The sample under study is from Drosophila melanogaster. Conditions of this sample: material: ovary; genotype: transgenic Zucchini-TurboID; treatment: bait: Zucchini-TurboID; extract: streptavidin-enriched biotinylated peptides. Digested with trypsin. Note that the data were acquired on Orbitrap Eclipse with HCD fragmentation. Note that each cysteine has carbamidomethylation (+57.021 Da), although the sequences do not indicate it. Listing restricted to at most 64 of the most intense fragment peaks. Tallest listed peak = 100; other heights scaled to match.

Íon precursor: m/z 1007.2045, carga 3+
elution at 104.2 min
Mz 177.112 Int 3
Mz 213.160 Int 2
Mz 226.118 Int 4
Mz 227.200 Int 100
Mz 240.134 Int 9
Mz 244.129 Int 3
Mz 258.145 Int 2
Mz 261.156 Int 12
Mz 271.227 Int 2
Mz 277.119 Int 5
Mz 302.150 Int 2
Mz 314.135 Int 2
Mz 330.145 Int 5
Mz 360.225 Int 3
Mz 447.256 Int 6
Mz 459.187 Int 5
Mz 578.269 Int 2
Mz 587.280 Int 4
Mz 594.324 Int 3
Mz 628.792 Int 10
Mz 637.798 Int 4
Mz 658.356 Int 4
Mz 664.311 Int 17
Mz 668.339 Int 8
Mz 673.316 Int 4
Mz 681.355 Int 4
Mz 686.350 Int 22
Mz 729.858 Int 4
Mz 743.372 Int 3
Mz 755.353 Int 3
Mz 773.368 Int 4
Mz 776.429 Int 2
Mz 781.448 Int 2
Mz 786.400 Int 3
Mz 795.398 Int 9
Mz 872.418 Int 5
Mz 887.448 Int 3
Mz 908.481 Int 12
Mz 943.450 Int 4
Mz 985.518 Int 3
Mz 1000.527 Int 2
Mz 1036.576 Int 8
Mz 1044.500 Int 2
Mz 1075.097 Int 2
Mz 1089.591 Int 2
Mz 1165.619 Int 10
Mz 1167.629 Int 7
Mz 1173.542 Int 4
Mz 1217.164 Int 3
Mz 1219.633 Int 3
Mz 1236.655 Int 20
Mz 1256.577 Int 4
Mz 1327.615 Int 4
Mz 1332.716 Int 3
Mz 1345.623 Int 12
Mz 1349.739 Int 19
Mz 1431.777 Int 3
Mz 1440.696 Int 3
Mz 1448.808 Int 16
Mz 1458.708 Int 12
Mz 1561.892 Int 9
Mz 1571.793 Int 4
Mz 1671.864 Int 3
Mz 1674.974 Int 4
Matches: {"[Gln->pyro-Glu]-QAFEKVGEATETALIVLAEKLNSFSVNK": "almost certain, 99%"}
Molecular formula: C136H219N33O44
Theoretical neutral mass: 3018.5914 Da
Intensity explained: 71%
Bond coverage: 24 of 27
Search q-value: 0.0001
Source protein: Calcium-transporting ATPase sarcoplasmic/endoplasmic reticulum type (SERCA, P22700)
Residues: 432-459
Measured neutral mass: 3018.592 Da
Residues whose order the peaks leave open: Q1-F3, N27-K28
Peak annotations: 686.350 = b6 | 1236.655 = y11 | 1349.739 = y12 | 664.311 = b13-H2O++ | 1448.808 = y13 | 1345.623 = b13 | 1458.708 = b14 | 261.156 = y2 | 908.481 = y8 | 1165.619 = y10 | 628.792 = b12-H2O++ | 240.134 = internal EK-H2O | 795.398 = y7 | 1561.892 = y14 | 1036.576 = y9 | 668.339 = b6-H2O | 1167.629 = y22++ | 447.256 = y4 | 277.119 = internal FE | 330.145 = b3 | 872.418 = b8 | 459.187 = b4 | 943.450 = b9 | 681.355 = y6 | 1256.577 = b12-H2O | 1571.793 = b15 | 1173.542 = b11 | 1327.615 = b13-H2O | 673.316 = b13++ | 637.798 = b12++ | 1674.974 = y15 | 729.858 = b14++ | 587.280 = b5 | 658.356 = a6 | 244.129 = y2-NH3 | 1440.696 = b14-H2O | 786.400 = b15++ | 1332.716 = y12-NH3 | 1431.777 = y13-NH3 | 743.372 = b7 | 1219.633 = y11-NH3 | 1217.164 = y23++ | 360.225 = y3 | 594.324 = y5 | 213.160 = internal IV | 258.145 = internal EK | 578.269 = b11-H2O++ | 781.448 = y14++ | 1044.500 = b10 | 302.150 = a3